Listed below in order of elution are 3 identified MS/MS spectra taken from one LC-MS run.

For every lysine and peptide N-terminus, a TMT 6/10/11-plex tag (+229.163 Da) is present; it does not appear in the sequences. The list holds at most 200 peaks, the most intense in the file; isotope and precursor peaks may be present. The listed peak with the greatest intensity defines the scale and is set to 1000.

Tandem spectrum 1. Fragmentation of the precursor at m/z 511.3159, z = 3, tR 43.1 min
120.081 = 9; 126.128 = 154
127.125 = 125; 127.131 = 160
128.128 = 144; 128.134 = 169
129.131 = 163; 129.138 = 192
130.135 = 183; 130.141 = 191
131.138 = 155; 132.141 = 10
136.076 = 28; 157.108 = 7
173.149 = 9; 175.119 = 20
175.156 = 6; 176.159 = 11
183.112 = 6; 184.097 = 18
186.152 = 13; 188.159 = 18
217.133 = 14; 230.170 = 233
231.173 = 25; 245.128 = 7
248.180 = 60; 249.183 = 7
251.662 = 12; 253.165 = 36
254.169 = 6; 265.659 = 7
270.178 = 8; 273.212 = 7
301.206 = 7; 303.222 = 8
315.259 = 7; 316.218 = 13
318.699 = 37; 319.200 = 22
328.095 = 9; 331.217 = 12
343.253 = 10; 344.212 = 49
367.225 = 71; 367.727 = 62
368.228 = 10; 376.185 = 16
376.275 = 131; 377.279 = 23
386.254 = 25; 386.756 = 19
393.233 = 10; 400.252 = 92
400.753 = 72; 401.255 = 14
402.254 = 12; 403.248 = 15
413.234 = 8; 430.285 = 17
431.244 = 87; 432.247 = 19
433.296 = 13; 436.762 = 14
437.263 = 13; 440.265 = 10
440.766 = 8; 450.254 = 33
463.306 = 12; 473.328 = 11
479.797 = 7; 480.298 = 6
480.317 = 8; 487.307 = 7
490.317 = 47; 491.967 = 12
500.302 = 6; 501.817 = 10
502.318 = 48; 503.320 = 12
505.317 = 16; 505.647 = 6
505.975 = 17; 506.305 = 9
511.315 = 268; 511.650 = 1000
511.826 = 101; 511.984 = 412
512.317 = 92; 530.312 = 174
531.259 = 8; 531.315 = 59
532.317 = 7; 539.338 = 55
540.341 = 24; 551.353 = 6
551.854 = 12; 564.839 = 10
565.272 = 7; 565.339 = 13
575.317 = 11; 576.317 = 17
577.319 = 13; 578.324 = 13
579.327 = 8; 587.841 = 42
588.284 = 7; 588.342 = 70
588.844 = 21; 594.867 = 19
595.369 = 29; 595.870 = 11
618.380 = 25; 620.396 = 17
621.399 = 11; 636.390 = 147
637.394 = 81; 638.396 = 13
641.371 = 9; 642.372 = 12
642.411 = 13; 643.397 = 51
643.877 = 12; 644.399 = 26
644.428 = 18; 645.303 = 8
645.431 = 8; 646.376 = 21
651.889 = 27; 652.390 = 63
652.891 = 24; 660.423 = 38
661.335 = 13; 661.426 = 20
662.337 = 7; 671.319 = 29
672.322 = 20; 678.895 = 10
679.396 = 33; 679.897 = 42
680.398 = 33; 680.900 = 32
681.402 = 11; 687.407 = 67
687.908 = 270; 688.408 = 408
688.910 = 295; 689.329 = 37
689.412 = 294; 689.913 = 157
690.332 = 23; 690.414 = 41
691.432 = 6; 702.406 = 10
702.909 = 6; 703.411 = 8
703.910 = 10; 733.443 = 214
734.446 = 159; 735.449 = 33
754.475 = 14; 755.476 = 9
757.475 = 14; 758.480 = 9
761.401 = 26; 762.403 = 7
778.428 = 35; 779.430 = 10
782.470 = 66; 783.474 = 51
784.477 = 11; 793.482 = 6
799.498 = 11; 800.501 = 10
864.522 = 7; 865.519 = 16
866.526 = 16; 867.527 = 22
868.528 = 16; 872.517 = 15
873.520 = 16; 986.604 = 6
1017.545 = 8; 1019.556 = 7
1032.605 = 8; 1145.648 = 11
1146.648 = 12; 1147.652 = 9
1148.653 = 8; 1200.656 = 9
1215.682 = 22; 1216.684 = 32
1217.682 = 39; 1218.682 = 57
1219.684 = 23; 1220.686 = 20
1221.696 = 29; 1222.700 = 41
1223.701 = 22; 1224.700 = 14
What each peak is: y1 at 376.275 | y2 at 539.338 | y3 at 636.390 | y3++ at 318.699 | y4 at 733.443 | y4++ at 367.225 | y6++ at 501.817 | y7++ at 551.353 | y8++ at 594.867 | b1 at 344.212 | b2 at 431.244 | b3 at 530.312 | b4 at 643.397 | b5 at 799.498 | b5++ at 400.252 | y3-H2O at 618.380 | y5-NH3 at 872.517 | y5-NH3++ at 436.762 | b2-H2O at 413.234 | b5-NH3 at 782.470 | b6-NH3++ at 440.265 | a1 at 316.218 | a2 at 403.248 | a3 at 502.318 | precursor-H2O+++ at 505.317 | precursor+++ at 511.315 | Y immonium at 136.076 | intact tag at 230.170 | reporter ion at 126.128 | reporter ion at 127.125 | reporter ion at 127.131 | reporter ion at 128.128 | reporter ion at 128.134 | reporter ion at 129.131 | reporter ion at 129.138 | reporter ion at 130.135 | reporter ion at 130.141 | reporter ion at 131.138 | reporter ion M+1 at 132.141 | intact tag M+1 at 231.173 | y3++ M+1 at 319.200 | y4++ M+1 at 367.727 | y4++ M+2 at 368.228 | y1 M+1 at 377.279 | b5++ M+1 at 400.753 | b5++ M+2 at 401.255 | b2 M+1 at 432.247 | y5-NH3++ M+1 at 437.263 | b6-NH3++ M+1 at 440.766 | a3 M+1 at 503.320 | precursor-H2O+++ M+1 at 505.647 | b3 M+1 at 531.315 | b3 M+2 at 532.317 | y2 M+1 at 540.341 | y3 M+1 at 637.394 | y3 M+2 at 638.396 | b4 M+1 at 644.399 | y4 M+1 at 734.446 | y4 M+2 at 735.449 | b5-NH3 M+1 at 783.474 | b5-NH3 M+2 at 784.477 | b5 M+1 at 800.501
Match: NSVIRPPYK 0.99

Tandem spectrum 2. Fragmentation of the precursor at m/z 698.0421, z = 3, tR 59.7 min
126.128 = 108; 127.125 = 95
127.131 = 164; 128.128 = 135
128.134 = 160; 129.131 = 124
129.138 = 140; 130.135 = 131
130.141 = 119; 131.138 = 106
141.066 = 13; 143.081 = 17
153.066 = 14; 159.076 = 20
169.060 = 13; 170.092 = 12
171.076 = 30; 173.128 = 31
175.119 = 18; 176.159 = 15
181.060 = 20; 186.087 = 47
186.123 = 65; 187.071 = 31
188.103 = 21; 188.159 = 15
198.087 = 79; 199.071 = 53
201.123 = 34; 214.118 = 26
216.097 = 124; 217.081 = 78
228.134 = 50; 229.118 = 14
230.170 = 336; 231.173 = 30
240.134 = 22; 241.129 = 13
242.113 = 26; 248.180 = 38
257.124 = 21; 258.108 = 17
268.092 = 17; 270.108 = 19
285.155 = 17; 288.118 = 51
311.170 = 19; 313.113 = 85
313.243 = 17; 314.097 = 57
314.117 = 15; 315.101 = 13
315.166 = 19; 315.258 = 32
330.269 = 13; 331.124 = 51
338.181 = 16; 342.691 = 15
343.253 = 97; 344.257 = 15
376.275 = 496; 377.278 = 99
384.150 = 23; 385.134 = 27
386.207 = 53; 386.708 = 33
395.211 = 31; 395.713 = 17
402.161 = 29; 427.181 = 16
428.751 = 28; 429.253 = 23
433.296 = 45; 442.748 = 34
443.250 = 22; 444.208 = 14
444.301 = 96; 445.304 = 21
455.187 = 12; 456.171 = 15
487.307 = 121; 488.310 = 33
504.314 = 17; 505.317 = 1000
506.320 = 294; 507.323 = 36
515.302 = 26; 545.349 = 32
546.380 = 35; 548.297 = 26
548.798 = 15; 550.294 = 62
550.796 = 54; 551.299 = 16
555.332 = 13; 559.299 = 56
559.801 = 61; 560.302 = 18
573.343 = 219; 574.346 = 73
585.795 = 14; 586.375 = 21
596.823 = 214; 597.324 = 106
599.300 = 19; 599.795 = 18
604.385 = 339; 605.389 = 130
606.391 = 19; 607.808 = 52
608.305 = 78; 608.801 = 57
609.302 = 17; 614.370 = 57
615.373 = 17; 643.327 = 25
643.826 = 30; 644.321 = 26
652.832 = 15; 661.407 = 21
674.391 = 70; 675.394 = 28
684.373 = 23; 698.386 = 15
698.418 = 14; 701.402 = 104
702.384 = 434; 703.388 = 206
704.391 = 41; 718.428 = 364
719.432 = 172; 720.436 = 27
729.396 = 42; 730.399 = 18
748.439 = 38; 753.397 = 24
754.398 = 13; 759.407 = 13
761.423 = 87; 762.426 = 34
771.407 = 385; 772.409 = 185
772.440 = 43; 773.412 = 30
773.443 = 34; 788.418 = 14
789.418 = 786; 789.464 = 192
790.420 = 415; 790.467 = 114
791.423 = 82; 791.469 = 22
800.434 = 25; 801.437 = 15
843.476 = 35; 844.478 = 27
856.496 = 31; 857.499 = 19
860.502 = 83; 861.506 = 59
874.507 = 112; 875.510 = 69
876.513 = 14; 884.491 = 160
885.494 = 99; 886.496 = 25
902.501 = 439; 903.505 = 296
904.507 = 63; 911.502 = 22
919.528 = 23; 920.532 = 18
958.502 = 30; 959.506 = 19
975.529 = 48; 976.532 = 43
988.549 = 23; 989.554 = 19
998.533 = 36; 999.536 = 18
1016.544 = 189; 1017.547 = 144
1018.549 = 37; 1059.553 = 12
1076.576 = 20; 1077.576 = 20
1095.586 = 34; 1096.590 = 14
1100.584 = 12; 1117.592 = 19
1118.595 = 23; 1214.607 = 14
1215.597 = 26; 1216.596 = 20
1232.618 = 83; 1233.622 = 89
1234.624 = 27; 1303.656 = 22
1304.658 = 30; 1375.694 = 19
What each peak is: y1 at 376.275 | y2 at 505.317 | y3 at 604.385 | y4 at 718.428 | y5 at 789.464 | y6 at 860.502 | y7 at 975.529 | y8 at 1076.576 | b1 at 343.253 | b2 at 444.301 | b3 at 573.343 | b4 at 702.384 | b5 at 789.418 | b6 at 902.501 | b7 at 1016.544 | b8 at 1117.592 | b9 at 1232.618 | b10 at 1303.656 | y2-H2O at 487.307 | y3-H2O at 586.375 | y4-NH3 at 701.402 | y5-NH3 at 772.440 | y6-NH3 at 843.476 | y7-NH3 at 958.502 | y8-NH3 at 1059.553 | b3-H2O at 555.332 | b4-H2O at 684.373 | b5-H2O at 771.407 | b6-H2O at 884.491 | b7-H2O at 998.533 | b9-H2O at 1214.607 | b9-NH3 at 1215.597 | a1 at 315.258 | a3 at 545.349 | a4 at 674.391 | a5 at 761.423 | a6 at 874.507 | a7 at 988.549 | int(AA) at 143.081 | int(DA-CO) at 159.076 | int(SL-CO) at 173.128 | int(AN) at 186.087 | int(NV-CO) at 186.123 | int(DA) at 187.071 | int(NT-CO) at 188.103 | int(NT-H2O) at 198.087 | int(ES-H2O) at 199.071 | int(SL) at 201.123 | int(NV) at 214.118 | int(NT) at 216.097 | int(ES) at 217.081 | int(LN) at 228.134 | int(VE) at 229.118 | int(AAN) at 257.124 | int(DAA) at 258.108 | int(TDA-H2O) at 270.108 | int(ANV) at 285.155 | int(TDA) at 288.118 | int(NTD-H2O) at 313.113 | int(SLN) at 315.166 | int(NTD) at 331.124 | int(NTDA) at 402.161 | int(ESLN) at 444.208 | intact tag at 230.170 | reporter ion at 126.128 | reporter ion at 127.125 | reporter ion at 127.131 | reporter ion at 128.128 | reporter ion at 128.134 | reporter ion at 129.131 | reporter ion at 129.138 | reporter ion at 130.135 | reporter ion at 130.141 | reporter ion at 131.138 | intact tag M+1 at 231.173 | int(NTD-H2O) M+1 at 314.117 | b1 M+1 at 344.257 | y1 M+1 at 377.278 | b2 M+1 at 445.304 | y2-H2O M+1 at 488.310 | y2 M+1 at 506.320 | y2 M+2 at 507.323 | b3 M+1 at 574.346 | y3 M+1 at 605.389 | y3 M+2 at 606.391 | a4 M+1 at 675.394 | b4 M+1 at 703.388 | b4 M+2 at 704.391 | y4 M+1 at 719.432 | y4 M+2 at 720.436 | a5 M+1 at 762.426 | b5-H2O M+1 at 772.409 | b5-H2O M+2 at 773.412 | y5-NH3 M+1 at 773.443 | b5 M+1 at 790.420 | y5 M+1 at 790.467 | b5 M+2 at 791.423 | y5 M+2 at 791.469 | y6-NH3 M+1 at 844.478 | y6 M+1 at 861.506 | a6 M+1 at 875.510 | a6 M+2 at 876.513 | b6-H2O M+1 at 885.494 | b6-H2O M+2 at 886.496 | b6 M+1 at 903.505 | b6 M+2 at 904.507 | y7-NH3 M+1 at 959.506 | y7 M+1 at 976.532 | a7 M+1 at 989.554 | b7-H2O M+1 at 999.536 | b7 M+1 at 1017.547 | b7 M+2 at 1018.549 | y8 M+1 at 1077.576 | b8 M+1 at 1118.595 | b9-NH3 M+1 at 1216.596 | b9 M+1 at 1233.622 | b9 M+2 at 1234.624 | b10 M+1 at 1304.658
Match: LTEESLNTDAANVEK 0.99

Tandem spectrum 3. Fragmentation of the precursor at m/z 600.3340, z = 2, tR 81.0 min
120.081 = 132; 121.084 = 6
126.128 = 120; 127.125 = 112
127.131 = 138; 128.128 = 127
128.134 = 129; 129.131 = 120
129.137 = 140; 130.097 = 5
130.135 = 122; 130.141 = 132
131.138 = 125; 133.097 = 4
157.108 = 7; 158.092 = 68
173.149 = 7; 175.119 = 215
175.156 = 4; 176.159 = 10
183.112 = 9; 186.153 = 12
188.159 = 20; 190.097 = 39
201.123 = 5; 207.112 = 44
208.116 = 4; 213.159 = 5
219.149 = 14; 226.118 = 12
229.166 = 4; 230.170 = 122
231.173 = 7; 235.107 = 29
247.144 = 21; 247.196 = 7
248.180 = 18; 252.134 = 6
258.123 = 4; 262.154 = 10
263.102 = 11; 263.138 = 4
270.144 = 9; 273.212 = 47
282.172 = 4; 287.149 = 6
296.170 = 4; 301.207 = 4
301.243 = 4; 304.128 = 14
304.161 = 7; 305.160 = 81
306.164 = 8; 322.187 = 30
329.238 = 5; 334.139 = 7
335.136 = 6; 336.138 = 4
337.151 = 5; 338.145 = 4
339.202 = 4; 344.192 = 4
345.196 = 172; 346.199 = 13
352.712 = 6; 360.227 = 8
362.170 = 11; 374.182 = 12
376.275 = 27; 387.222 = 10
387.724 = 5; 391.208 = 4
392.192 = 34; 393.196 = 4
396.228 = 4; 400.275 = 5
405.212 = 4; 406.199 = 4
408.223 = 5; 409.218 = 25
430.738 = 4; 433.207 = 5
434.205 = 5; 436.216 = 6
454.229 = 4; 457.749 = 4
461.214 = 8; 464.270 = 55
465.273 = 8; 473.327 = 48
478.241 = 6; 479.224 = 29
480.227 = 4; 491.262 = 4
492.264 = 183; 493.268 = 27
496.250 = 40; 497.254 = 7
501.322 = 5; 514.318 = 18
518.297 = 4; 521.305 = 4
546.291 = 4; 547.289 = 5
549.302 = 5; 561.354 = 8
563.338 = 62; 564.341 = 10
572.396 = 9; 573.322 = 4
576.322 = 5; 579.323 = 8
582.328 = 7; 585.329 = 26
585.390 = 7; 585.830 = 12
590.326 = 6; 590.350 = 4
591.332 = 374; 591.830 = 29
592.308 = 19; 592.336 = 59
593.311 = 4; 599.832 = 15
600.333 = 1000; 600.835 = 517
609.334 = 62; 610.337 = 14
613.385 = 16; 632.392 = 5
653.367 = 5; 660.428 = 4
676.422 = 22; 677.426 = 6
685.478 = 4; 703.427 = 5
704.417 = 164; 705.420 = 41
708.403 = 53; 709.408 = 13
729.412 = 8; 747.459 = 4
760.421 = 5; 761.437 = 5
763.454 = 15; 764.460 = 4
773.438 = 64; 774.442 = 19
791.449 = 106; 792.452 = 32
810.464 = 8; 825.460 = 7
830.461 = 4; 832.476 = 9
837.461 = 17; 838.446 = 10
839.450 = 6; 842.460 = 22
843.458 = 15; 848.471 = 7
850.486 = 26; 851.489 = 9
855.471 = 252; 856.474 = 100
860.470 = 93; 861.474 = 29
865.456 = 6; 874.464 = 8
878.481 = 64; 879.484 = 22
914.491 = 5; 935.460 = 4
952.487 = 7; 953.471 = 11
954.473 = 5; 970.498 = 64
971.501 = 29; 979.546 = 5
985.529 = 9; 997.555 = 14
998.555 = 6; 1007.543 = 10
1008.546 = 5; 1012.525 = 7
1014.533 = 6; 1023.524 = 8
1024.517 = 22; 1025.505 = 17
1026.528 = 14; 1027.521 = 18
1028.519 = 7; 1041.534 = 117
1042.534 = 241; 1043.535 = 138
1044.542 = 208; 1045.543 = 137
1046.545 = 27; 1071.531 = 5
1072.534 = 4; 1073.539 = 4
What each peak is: y1 at 175.119 | y2 at 322.187 | y3 at 409.218 | y4 at 496.250 | y5 at 609.334 | y6 at 708.403 | y7 at 855.471 | b1 at 345.196 | b2 at 492.264 | b3 at 591.332 | b4 at 704.417 | b5 at 791.449 | b6 at 878.481 | y1-H2O at 157.108 | y1-NH3 at 158.092 | y2-NH3 at 305.160 | y3-H2O at 391.208 | y3-NH3 at 392.192 | y4-H2O at 478.241 | y4-NH3 at 479.224 | y5-NH3 at 592.308 | y7-H2O at 837.461 | y7-NH3 at 838.446 | b3-H2O at 573.322 | b5-H2O at 773.438 | b6-H2O at 860.470 | b7-H2O at 1007.543 | a2 at 464.270 | a3 at 563.338 | a4 at 676.422 | a5 at 763.454 | a6 at 850.486 | precursor++ at 600.333 | int(LS-H2O) at 183.112 | int(LS) at 201.123 | int(SF-CO) at 207.112 | int(VL) at 213.159 | int(FV-CO) at 219.149 | int(SF) at 235.107 | int(FV) at 247.144 | int(FVL) at 360.227 | int(VLSS) at 387.222 | F immonium at 120.081 | intact tag at 230.170 | reporter ion at 126.128 | reporter ion at 127.125 | reporter ion at 127.131 | reporter ion at 128.128 | reporter ion at 128.134 | reporter ion at 129.131 | reporter ion at 129.137 | reporter ion at 130.135 | reporter ion at 130.141 | reporter ion at 131.138 | F immonium M+1 at 121.084 | int(SF-CO) M+1 at 208.116 | intact tag M+1 at 231.173 | y2-NH3 M+1 at 306.164 | b1 M+1 at 346.199 | y3-NH3 M+1 at 393.196 | a2 M+1 at 465.273 | y4-NH3 M+1 at 480.227 | b2 M+1 at 493.268 | y4 M+1 at 497.254 | a3 M+1 at 564.341 | b3 M+1 at 592.336 | y5-NH3 M+1 at 593.311 | precursor++ M+1 at 600.835 | y5 M+1 at 610.337 | a4 M+1 at 677.426 | b4 M+1 at 705.420 | y6 M+1 at 709.408 | a5 M+1 at 764.460 | b5-H2O M+1 at 774.442 | b5 M+1 at 792.452 | y7-NH3 M+1 at 839.450 | a6 M+1 at 851.489 | y7 M+1 at 856.474 | b6-H2O M+1 at 861.474 | b6 M+1 at 879.484 | b7-H2O M+1 at 1008.546
Match: DFVLSSFR 0.99

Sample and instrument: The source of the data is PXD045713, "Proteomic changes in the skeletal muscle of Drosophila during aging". The material is from Drosophila melanogaster. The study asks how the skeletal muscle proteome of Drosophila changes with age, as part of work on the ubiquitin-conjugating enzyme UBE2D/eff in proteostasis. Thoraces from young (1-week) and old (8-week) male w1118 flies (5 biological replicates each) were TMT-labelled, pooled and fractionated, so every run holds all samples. Recorded for this sample: run type: fraction series; strain: w1118; material: thorax (skeletal muscle), male; mixed conditions: age 1 week and 8 weeks; fraction: 5. Digested with trypsin. The measurements used Orbitrap Fusion as the mass spectrometer and HCD for fragmentation.